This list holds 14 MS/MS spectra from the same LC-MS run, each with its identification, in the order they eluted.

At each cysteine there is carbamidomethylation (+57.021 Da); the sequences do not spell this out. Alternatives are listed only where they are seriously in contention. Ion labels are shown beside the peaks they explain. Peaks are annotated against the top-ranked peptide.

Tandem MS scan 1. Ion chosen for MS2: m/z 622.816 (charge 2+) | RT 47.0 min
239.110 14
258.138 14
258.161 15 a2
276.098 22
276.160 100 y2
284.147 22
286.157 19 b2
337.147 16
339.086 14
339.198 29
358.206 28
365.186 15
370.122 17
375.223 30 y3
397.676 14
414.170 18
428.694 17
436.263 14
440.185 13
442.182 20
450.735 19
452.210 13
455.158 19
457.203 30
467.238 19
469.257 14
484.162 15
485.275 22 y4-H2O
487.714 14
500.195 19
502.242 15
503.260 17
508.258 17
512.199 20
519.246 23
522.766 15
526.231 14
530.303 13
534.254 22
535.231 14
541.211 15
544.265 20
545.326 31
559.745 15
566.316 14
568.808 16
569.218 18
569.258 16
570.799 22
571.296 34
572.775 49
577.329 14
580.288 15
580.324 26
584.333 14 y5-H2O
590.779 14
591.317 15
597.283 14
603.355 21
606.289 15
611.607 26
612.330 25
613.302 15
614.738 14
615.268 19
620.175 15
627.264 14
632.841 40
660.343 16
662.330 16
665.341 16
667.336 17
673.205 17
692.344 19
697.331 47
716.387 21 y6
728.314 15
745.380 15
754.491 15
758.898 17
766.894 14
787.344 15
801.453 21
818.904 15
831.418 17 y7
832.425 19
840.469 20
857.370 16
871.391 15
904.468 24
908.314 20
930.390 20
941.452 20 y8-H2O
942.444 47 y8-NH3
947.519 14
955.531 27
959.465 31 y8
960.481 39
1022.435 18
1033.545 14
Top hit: WVQDNVQVEK
Probability correct: 0.99
Other contenders: none
Elemental formula: C55H85N15O18; Share of listed intensity explained: 17%

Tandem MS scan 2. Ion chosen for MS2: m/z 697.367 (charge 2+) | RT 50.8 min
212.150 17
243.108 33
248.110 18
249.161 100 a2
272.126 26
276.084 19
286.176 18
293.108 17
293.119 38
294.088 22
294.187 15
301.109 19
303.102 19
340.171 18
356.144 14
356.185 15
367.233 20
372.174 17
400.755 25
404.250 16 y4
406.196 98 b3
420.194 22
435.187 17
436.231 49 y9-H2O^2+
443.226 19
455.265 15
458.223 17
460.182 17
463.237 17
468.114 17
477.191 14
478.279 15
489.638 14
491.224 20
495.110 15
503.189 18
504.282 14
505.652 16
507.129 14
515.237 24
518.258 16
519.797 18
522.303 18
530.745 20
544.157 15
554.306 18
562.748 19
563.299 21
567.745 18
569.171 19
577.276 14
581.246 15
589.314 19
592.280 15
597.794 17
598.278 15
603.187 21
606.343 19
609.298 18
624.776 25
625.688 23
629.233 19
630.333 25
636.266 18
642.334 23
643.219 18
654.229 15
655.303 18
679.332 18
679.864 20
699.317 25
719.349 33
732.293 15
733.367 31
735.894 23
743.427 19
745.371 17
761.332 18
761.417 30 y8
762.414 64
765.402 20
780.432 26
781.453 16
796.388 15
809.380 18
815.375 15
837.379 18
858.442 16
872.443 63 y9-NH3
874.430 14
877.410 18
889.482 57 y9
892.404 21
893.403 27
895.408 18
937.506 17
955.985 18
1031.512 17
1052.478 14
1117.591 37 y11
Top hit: IYEVQATGQSIGK
Probability correct: 0.90
Other contenders: none
Elemental formula: C61H100N16O21; Share of listed intensity explained: 20%

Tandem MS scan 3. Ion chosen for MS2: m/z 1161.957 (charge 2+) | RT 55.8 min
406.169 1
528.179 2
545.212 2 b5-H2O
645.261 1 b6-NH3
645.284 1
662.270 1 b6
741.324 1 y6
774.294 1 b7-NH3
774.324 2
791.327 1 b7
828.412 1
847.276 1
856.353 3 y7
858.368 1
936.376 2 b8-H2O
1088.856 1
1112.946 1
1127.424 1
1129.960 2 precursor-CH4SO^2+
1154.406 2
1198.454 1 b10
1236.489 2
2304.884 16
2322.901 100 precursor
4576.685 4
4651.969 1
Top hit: QM(+15.99)ASEVEYEDGPDDEGNM(+15.99)FK
Probability correct: 0.90
Other contenders: none
Elemental formula: C95H139N23O41S2; Share of listed intensity explained: 76%

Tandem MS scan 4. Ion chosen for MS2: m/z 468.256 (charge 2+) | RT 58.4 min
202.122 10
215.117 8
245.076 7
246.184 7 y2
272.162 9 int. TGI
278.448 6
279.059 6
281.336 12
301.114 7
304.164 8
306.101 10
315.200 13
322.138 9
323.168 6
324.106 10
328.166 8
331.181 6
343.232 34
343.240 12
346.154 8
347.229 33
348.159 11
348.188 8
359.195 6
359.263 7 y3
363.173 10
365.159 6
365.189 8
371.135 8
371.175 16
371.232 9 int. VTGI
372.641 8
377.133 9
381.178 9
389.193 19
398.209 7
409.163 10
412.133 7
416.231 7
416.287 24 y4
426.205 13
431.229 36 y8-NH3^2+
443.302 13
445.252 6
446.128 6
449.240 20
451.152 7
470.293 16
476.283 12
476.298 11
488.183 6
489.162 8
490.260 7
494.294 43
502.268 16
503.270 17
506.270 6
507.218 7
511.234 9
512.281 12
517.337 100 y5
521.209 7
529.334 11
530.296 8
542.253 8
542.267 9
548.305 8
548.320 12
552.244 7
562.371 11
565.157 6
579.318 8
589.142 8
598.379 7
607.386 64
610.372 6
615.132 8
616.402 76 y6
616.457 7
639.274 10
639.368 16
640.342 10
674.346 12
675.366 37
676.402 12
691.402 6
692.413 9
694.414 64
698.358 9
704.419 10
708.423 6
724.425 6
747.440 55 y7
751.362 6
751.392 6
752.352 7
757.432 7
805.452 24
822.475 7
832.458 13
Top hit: GMMVTGIVK
Probability correct: 0.99
Other contenders: none
Elemental formula: C40H74N10O11S2; Share of listed intensity explained: 23%
Probably mixed in: DQSIFTVK (2+, m/z 469.25): y3 347.229, y4 494.294, y6 694.414, y7 822.475

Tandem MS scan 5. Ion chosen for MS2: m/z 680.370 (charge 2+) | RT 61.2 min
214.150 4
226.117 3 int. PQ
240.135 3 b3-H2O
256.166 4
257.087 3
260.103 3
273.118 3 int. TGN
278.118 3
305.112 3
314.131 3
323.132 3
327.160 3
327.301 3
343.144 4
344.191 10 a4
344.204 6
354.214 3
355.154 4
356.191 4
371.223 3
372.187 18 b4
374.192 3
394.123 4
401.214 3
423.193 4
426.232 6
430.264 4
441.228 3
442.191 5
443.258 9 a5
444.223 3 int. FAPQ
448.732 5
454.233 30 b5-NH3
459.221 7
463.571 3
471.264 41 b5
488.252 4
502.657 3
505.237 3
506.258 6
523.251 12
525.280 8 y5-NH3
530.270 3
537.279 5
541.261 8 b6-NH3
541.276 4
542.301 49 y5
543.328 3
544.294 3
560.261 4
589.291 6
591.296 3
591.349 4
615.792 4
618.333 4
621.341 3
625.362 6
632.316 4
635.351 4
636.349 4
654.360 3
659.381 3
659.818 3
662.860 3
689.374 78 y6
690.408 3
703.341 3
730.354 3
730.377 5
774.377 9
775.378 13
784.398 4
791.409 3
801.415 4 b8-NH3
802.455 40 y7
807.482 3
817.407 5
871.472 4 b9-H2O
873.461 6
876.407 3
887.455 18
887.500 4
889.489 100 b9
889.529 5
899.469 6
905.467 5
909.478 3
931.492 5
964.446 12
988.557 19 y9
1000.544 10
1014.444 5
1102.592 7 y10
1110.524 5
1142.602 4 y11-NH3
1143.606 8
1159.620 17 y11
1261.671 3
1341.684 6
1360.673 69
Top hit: VTGNVSLFAPQAR
Probability correct: 0.99
Other contenders: none
Elemental formula: C60H98N18O18; Share of listed intensity explained: 52%
Probably mixed in: VCTLIANADIDR (2+, m/z 680.85): y5 589.291, y7 774.377, y8 887.455, y9 1000.544

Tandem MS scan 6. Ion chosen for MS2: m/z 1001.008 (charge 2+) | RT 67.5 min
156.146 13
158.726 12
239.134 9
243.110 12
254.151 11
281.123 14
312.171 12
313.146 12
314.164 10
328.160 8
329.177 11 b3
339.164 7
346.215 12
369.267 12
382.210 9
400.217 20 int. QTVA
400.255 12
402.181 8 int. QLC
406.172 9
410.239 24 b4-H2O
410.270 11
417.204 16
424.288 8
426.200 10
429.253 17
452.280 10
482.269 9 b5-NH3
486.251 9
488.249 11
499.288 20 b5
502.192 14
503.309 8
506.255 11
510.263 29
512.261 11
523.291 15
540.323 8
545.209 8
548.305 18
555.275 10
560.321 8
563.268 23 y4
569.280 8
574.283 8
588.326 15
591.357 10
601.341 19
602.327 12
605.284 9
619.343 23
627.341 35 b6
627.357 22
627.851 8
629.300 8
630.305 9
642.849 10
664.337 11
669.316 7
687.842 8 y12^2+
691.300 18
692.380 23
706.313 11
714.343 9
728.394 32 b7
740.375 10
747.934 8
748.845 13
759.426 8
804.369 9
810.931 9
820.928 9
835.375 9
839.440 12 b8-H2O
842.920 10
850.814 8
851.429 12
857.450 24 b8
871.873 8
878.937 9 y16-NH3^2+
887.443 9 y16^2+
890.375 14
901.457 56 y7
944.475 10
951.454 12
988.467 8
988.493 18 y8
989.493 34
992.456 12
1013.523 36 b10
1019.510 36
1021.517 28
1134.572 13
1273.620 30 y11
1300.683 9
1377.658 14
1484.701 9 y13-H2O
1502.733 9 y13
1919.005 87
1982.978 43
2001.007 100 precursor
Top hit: VQTVAQTEGVSPLQLCDR
Probability correct: 0.98
Other contenders: none
Elemental formula: C83H141N25O30S; Share of listed intensity explained: 32%

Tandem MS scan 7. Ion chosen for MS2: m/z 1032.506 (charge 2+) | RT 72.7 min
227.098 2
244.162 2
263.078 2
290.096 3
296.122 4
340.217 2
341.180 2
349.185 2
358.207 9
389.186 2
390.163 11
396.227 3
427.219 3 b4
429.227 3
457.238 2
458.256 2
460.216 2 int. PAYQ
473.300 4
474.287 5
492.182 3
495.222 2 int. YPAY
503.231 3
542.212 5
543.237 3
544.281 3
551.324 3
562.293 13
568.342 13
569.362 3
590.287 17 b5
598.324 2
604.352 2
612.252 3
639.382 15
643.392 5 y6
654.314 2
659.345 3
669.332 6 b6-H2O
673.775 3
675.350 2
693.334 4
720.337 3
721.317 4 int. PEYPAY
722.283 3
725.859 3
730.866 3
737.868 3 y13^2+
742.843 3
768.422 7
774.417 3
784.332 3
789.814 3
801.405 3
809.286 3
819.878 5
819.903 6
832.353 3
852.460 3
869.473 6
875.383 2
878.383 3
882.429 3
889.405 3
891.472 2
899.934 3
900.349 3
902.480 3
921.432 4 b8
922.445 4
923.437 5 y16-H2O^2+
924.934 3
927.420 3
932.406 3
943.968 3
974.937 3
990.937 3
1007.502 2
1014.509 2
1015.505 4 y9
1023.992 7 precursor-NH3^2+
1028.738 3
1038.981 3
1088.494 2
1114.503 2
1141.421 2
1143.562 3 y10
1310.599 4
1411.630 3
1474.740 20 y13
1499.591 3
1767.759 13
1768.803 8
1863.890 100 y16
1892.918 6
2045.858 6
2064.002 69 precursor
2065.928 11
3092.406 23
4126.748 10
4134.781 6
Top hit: SLPEYPAYQNEEGINALR
Probability correct: 0.90
Other contenders: none
Elemental formula: C91H138N24O31; Share of listed intensity explained: 41%

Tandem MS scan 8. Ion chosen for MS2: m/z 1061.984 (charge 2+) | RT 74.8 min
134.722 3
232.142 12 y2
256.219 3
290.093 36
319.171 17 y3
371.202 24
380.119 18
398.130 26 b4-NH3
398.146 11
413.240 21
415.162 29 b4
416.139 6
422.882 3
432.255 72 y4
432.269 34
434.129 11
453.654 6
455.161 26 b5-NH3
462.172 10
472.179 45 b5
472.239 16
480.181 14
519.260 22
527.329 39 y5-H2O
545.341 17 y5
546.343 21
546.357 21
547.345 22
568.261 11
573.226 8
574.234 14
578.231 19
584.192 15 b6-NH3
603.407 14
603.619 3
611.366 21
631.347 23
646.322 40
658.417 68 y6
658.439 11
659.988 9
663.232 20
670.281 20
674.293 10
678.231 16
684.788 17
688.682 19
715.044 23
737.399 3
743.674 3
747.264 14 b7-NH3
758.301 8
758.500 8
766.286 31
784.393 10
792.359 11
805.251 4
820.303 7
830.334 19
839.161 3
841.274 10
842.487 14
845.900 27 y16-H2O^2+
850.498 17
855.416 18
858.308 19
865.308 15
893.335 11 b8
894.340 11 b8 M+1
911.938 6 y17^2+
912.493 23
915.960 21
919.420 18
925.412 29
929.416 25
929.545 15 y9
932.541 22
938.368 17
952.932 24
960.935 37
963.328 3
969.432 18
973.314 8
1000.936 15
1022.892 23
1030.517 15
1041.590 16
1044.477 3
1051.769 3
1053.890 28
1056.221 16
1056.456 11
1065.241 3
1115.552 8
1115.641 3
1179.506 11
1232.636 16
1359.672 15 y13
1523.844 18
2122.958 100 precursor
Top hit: DANNGEYEDGEGDVILLSGR
Probability correct: 0.99
Other contenders: none
Elemental formula: C87H135N25O37; Share of listed intensity explained: 31%

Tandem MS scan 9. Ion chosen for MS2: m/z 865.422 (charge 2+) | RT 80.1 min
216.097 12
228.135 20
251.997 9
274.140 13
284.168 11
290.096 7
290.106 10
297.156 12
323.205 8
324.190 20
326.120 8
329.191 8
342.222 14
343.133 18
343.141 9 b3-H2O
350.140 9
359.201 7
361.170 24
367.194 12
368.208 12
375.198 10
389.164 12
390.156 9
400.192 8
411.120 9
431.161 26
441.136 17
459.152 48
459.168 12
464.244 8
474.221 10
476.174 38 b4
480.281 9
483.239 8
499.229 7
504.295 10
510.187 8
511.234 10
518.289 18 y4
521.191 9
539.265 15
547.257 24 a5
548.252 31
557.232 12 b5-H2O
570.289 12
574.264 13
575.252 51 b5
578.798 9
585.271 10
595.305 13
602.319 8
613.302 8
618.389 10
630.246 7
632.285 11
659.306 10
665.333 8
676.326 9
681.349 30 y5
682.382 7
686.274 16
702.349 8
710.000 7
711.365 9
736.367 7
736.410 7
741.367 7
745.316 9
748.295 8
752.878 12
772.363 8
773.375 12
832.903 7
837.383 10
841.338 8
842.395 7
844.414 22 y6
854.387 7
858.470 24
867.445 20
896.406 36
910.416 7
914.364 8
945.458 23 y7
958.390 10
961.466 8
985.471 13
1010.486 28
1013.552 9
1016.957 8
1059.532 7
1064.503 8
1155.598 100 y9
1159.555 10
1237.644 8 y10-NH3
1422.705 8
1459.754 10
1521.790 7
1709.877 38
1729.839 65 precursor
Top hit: WSSDVPITYYEEIK
Probability correct: 0.90
Other contenders: none
Elemental formula: C81H116N16O26; Share of listed intensity explained: 28%

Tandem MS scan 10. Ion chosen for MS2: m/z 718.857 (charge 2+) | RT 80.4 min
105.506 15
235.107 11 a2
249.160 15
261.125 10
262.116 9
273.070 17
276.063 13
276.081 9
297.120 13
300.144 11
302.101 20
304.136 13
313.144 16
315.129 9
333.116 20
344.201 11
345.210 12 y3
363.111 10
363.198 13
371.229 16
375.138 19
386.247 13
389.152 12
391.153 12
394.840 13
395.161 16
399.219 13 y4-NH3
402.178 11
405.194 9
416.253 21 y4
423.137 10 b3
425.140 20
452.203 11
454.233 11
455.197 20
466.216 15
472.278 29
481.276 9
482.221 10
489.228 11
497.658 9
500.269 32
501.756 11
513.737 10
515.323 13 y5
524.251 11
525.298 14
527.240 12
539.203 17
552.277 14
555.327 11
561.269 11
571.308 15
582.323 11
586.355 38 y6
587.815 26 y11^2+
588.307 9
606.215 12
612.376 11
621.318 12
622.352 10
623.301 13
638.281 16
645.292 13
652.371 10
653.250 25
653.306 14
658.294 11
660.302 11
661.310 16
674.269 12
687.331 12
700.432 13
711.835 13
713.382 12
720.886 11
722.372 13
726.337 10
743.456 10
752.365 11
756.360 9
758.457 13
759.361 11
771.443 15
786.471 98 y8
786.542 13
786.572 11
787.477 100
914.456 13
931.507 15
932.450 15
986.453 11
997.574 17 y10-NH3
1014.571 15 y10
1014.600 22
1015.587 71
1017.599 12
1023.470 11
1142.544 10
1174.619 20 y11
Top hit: DFCDLSIAVATPK
Probability correct: 0.99
Other contenders: none
Elemental formula: C63H101N15O21S; Share of listed intensity explained: 18%

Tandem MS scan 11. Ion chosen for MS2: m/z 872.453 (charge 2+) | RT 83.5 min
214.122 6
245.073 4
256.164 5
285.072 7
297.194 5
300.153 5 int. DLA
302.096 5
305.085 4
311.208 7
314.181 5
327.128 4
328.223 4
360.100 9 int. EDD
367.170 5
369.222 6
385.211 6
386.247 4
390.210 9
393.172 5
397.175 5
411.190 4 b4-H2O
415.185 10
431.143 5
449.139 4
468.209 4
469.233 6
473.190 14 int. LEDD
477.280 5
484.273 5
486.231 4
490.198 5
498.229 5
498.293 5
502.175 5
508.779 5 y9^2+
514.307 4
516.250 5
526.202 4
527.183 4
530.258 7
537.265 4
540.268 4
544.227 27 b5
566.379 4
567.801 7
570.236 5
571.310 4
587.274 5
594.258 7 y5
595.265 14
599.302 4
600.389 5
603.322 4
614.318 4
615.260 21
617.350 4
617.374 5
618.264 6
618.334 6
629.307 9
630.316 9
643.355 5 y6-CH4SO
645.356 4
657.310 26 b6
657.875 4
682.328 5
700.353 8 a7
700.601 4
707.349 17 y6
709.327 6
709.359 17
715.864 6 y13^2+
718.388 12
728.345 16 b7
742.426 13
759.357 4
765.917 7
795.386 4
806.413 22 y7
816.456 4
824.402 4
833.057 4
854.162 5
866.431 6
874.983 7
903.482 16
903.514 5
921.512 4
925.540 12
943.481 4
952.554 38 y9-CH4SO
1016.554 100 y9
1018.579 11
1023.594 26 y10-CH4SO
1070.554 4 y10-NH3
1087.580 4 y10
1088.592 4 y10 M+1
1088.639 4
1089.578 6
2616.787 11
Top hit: ALEDDLAPIVIM(+15.99)ASNR
Probability correct: 0.90
Other contenders: none
Elemental formula: C74H126N20O26S; Share of listed intensity explained: 42%

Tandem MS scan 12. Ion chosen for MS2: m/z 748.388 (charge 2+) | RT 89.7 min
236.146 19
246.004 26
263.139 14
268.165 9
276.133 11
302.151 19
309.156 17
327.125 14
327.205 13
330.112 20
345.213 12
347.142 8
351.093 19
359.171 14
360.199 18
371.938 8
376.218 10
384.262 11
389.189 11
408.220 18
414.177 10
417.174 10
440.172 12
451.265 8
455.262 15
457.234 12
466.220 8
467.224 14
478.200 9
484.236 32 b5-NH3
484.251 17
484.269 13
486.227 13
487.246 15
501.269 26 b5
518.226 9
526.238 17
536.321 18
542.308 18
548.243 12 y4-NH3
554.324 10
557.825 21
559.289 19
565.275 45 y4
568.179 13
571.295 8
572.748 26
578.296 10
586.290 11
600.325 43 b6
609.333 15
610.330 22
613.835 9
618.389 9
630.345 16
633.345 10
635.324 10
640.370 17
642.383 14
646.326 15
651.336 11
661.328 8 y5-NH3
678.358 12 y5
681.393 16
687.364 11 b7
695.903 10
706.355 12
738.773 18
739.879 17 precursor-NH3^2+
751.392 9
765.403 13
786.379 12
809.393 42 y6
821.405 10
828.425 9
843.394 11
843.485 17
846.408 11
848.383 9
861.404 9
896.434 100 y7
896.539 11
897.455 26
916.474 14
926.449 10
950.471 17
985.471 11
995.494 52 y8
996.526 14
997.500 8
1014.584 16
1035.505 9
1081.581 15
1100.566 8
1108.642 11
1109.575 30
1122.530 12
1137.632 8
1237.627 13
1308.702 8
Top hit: STAQLVSMLNEFR
Probability correct: 0.90
Other contenders: none
Elemental formula: C64H106N18O21S; Share of listed intensity explained: 25%

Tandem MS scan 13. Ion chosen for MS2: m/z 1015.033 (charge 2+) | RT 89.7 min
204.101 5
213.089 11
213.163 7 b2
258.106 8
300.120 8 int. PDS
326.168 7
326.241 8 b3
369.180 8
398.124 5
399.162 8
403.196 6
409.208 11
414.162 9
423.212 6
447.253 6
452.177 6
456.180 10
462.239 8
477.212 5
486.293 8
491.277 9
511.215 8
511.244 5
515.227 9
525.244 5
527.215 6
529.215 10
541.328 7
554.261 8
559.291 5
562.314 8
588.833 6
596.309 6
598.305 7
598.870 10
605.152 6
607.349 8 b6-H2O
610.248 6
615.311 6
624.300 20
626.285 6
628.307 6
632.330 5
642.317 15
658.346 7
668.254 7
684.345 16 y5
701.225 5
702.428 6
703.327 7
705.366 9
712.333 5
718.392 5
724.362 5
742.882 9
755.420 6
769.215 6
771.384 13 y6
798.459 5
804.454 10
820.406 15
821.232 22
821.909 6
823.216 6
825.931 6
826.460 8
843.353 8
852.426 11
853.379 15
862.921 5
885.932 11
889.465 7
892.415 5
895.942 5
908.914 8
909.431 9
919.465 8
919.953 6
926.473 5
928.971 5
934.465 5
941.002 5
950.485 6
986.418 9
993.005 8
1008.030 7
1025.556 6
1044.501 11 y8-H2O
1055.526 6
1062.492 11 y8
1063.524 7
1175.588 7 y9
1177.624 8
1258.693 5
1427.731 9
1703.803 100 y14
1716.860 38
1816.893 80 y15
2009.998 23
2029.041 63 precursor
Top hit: LVLPDSQTIQYSFSFQR
Probability correct: 0.90
Other contenders: none
Elemental formula: C93H141N23O28; Share of listed intensity explained: 32%

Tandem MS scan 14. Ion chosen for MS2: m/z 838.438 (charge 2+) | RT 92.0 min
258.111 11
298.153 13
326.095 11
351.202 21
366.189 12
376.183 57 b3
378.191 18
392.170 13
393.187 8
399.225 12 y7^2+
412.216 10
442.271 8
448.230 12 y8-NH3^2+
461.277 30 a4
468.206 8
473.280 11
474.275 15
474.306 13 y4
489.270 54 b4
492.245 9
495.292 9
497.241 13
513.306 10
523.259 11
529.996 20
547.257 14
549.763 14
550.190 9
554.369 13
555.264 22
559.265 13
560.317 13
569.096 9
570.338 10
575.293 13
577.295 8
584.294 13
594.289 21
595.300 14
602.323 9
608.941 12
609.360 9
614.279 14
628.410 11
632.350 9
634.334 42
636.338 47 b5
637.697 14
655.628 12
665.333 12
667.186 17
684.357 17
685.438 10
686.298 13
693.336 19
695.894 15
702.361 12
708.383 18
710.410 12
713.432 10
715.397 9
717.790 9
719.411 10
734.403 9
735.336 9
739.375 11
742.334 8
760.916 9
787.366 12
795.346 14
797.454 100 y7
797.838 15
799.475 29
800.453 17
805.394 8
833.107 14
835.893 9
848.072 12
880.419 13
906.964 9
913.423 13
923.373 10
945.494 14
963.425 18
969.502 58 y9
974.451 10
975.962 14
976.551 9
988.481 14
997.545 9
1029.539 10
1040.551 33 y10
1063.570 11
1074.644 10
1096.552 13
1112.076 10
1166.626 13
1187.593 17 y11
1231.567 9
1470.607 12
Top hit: FIDIFAGDPPESVIR
Probability correct: 0.90
Other contenders: none
Elemental formula: C78H118N18O23; Share of listed intensity explained: 28%

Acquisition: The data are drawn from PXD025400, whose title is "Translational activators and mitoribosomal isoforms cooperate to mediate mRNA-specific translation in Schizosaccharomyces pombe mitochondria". Sampled organism(s): Schizosaccharomyces pombe 927. Conditions of this sample: material: mitochondria; extract: anti-cMyc immunoprecipitate. For digestion, trypsin was used. Acquisition was done on timsTOF Pro.